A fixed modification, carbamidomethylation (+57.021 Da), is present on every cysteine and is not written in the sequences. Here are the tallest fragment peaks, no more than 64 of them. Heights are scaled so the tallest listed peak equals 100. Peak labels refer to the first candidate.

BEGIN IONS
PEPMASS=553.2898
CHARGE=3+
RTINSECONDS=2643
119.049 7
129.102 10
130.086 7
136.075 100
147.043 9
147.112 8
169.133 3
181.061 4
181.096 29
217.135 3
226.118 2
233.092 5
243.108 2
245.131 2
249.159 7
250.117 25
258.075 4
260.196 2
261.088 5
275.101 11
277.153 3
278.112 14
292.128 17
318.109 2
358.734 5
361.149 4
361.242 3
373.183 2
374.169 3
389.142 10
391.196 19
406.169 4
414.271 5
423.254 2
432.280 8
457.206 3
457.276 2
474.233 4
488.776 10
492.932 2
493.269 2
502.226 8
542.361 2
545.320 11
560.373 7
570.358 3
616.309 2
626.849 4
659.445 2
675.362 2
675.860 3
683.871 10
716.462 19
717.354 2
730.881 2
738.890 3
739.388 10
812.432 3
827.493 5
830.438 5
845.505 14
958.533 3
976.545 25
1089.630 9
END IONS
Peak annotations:
147.112: y1
260.196: y2
361.242: y3
432.280: y4
560.373: y5
659.445: y6
716.462: y7
358.734: y7(2+)
845.505: y8
423.254: y8(2+)
976.545: y9
488.776: y9(2+)
1089.630: y10
545.320: y10(2+)
626.849: y11(2+)
683.871: y12(2+)
292.128: b2
406.169: b3
129.102: y1-H2O
130.086: y1-NH3
414.271: y4-H2O
542.361: y5-H2O
827.493: y8-H2O
958.533: y9-H2O
675.362: y12-NH3(2+)
738.890: y13-H2O(2+)
739.388: y13-NH3(2+)
275.101: b2-NH3
389.142: b3-NH3
217.135: int(IM-CO)
243.108: int(QN)
245.131: int(IM)
249.159: int(YI-CO)
250.117: int(NY-CO)
261.088: int(ME)
277.153: int(YI)
278.112: int(NY)
318.109: int(MEG)
391.196: int(NYI)
136.075: immonium Y
675.860: y12-NH3(2+) 13C
Possible sequences:
* YQNYIMEGVKATIK - high, 99%
Formula: C75H120N18O22S
Share of listed intensity explained: 79%
Protein's organism: Homo sapiens
Observed mass: 1656.848 Da
Order not fixed by the main ion series: Y1-Q2

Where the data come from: The sample was sourced from Homo sapiens. Proteolytic enzyme: trypsin. Fragmentation method: HCD.